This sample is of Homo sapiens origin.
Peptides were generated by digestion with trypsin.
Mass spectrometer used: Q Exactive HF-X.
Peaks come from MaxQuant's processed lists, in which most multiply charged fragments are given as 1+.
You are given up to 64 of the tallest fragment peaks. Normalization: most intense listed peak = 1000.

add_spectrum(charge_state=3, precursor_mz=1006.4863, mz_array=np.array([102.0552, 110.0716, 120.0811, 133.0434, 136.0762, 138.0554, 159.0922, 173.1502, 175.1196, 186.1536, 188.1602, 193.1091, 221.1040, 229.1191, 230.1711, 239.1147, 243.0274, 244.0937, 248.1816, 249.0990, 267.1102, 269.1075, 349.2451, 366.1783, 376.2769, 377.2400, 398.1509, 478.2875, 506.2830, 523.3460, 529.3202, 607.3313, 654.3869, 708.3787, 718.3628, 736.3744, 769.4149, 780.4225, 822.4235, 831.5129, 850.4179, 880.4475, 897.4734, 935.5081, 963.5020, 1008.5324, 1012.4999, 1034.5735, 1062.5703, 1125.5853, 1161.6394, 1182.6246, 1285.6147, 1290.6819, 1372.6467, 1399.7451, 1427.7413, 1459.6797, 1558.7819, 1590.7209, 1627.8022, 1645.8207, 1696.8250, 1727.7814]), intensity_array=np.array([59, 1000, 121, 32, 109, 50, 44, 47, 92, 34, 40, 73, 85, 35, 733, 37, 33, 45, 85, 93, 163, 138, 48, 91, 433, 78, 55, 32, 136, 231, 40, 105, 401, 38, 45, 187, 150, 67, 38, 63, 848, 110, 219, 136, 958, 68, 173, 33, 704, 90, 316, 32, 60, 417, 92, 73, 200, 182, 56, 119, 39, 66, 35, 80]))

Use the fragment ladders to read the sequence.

Precursor m/z 1006.4863 at 3+ works out to 3016.437 Da neutral mass.

With water plus a proton (19.018) as the starting point, the y ladder from the C-terminus reads:
y1 376.2769: +357.2591 = K(+229.16)
y2 523.3460: +147.0691 = F
y3 654.3869: +131.0409 = M
y4 769.4149: +115.0280 = D
y5 897.4734: +128.0585 = Q
y6 1012.4999: +115.0265 = D
y7 1125.5853: +113.0854 = L/I
y8 1285.6147: +160.0294 = C(+57.02)
y9 1372.6467: +87.0320 = S
y10 1459.6797: +87.0330 = S
y11 1590.7209: +131.0412 = M
y12 1727.7814: +137.0605 = H
Taking the last y ion from MH+ leaves 1289.66 = unidentified residues

In the b series, reading runs from the N-terminus and begins at a proton (1.007):
b1 377.2400: +376.2327 = F with the terminal +229.16
b2 506.2830: +129.0430 = E
b3 607.3313: +101.0483 = T
b4 736.3744: +129.0431 = E
b5 850.4179: +114.0435 = N
b6 963.5020: +113.0841 = L/I
b7 1062.5703: +99.0683 = V
b8 1161.6394: +99.0691 = V
b9 1290.6819: +129.0425 = E
b10 1427.7413: +137.0594 = H
b11 1558.7819: +131.0406 = M
b12 1645.8207: +87.0388 = S

We match the spectrum to (+229.16)-FETENLVVEHMSSC(+57.02)LDQDMFK(+229.16), calculated mass 3016.439 Da. The masses do not tell L from I, so that choice is not read from the ladders.

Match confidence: confident, 99%
Assigned peaks:
| m/z | ion |
|---|---|
| 376.2769 | y1 +K(+229.16) |
| 523.3460 | y2 +F |
| 654.3869 | y3 +M |
| 769.4149 | y4 +D |
| 897.4734 | y5 +Q |
| 1012.4999 | y6 +D |
| 1125.5853 | y7 +L |
| 1285.6147 | y8 +C(+57.02) |
| 1372.6467 | y9 +S |
| 1459.6797 | y10 +S |
| 1590.7209 | y11 +M |
| 1727.7814 | y12 +H |
| 377.2400 | b1 +(+229.16)-F |
| 506.2830 | b2 +E |
| 607.3313 | b3 +T |
| 736.3744 | b4 +E |
| 850.4179 | b5 +N |
| 963.5020 | b6 +L |
| 1062.5703 | b7 +V |
| 1161.6394 | b8 +V |
| 1290.6819 | b9 +E |
| 1427.7413 | b10 +H |
| 1558.7819 | b11 +M |
| 1645.8207 | b12 +S |
| 880.4475 | y5-NH3 |
| 718.3628 | b4-H2O |
| 1627.8022 | b12-H2O |
| 349.2451 | a1 |
| 478.2875 | a2 |
| 708.3787 | a4 |
| 822.4235 | a5 |
| 935.5081 | a6 |
| 1034.5735 | a7 |
| 1399.7451 | a10 |
| 229.1191 | int. VE |
| 239.1147 | int. EH-CO |
| 244.0937 | int. EN |
| 249.0990 | int. EH-H2O |
| 267.1102 | int. EH |
| 269.1075 | int. HM |
| 366.1783 | int. VEH |
| 398.1509 | int. EHM |
| 102.0552 | immonium E |
| 110.0716 | immonium H |
| 120.0811 | immonium F |
| 133.0434 | immonium C(cam) |
| 230.1711 | cleaved tag |